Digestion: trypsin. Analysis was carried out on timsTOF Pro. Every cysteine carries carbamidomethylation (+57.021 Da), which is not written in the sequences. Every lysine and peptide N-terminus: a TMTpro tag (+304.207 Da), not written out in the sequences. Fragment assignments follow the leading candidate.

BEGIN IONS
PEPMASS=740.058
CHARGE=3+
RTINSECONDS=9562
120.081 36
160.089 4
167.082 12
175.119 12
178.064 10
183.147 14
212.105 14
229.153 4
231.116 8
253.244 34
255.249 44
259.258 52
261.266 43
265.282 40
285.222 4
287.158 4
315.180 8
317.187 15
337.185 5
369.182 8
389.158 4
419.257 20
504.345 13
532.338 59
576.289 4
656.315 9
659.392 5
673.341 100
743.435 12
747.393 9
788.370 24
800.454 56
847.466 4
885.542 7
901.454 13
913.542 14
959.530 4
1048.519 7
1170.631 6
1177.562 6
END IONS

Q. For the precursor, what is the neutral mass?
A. Multiplying (m/z − 1.00728) by 3 gives a neutral mass of 2217.152 Da.

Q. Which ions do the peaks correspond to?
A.
175.119 → y1
576.289 → y4
673.341 → y5
788.370 → y6
901.454 → y7
1048.519 → y8
1177.562 → y9
419.257 → b1
532.338 → b2
743.435 → b4
800.454 → b5
913.542 → b6
1170.631 → b8
656.315 → y5-NH3
504.345 → a2
885.542 → a6
120.081 → imm(F)

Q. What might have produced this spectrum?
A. {"NIPNGLQEFLDPLCQR": "confident, 99%"}